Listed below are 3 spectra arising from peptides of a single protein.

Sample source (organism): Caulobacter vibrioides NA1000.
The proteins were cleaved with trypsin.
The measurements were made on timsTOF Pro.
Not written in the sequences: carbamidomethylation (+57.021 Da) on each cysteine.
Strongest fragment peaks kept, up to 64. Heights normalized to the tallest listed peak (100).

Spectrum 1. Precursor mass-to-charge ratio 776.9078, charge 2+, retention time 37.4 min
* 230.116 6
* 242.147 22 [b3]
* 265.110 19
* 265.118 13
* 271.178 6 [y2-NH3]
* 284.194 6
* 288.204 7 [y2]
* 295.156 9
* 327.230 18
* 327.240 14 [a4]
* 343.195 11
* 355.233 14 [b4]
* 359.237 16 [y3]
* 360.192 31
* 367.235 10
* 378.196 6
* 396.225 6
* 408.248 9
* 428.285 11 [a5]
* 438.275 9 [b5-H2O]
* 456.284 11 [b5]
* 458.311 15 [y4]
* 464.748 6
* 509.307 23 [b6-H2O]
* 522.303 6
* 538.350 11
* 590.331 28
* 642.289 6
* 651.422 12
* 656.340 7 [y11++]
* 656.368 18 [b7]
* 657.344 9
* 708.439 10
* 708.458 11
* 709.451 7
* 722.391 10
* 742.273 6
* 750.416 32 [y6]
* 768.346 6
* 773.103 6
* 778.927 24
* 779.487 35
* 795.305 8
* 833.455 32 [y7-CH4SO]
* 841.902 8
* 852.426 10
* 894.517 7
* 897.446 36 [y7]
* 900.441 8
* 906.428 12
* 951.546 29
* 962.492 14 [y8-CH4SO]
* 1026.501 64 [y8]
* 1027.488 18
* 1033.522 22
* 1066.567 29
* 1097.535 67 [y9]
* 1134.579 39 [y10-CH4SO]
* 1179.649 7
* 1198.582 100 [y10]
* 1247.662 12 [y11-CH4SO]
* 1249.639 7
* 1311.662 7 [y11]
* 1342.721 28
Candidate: AGIITAEM(ox)EYVAIR
Est. probability: 99%

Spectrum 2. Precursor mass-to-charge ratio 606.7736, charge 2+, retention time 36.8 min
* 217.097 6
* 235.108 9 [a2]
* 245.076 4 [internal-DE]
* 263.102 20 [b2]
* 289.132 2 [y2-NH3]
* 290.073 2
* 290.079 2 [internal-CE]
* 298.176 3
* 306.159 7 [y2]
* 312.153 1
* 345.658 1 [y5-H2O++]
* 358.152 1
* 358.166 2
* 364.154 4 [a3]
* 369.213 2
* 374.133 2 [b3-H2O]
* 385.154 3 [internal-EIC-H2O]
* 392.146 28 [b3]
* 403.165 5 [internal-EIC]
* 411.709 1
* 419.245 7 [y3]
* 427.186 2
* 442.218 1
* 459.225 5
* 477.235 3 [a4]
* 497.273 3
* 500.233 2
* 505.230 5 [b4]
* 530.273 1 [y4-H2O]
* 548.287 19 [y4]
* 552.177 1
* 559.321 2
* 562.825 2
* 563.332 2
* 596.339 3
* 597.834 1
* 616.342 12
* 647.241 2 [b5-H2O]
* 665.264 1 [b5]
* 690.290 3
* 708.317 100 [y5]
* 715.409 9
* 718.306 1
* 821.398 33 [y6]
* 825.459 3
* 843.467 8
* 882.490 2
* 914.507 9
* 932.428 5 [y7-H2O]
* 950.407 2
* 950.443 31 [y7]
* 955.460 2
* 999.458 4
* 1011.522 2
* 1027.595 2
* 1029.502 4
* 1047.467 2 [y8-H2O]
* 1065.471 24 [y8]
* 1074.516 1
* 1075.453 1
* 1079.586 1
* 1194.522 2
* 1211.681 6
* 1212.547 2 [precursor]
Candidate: FDEICEIMR
Est. probability: 99%

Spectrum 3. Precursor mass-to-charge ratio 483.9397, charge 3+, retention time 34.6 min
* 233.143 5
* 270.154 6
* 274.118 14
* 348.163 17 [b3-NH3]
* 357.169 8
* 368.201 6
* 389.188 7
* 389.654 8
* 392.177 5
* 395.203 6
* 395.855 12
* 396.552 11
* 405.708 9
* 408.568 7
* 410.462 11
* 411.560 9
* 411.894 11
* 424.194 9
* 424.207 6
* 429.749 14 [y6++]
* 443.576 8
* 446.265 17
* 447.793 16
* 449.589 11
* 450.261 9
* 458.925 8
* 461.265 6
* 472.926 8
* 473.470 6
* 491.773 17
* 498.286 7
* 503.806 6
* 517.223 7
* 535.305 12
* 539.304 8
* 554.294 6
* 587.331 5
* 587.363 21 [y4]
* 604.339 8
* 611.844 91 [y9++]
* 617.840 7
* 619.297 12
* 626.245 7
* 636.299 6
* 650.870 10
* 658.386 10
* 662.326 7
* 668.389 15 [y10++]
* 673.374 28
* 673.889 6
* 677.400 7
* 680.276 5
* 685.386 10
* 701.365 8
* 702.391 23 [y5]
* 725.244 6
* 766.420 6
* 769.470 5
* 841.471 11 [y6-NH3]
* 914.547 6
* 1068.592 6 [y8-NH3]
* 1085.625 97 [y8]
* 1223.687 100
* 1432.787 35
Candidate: NIHNIRDWIIR
Est. probability: 99%

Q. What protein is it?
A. Phosphomethylpyrimidine synthase (thiC, B8GX84).

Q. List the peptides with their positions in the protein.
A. AGIITAEMEYVAIR (139-152), NIHNIRDWIIR (255-265), FDEICEIMR (356-364).

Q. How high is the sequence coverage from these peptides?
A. 6% coverage, from 34 of 612 residues.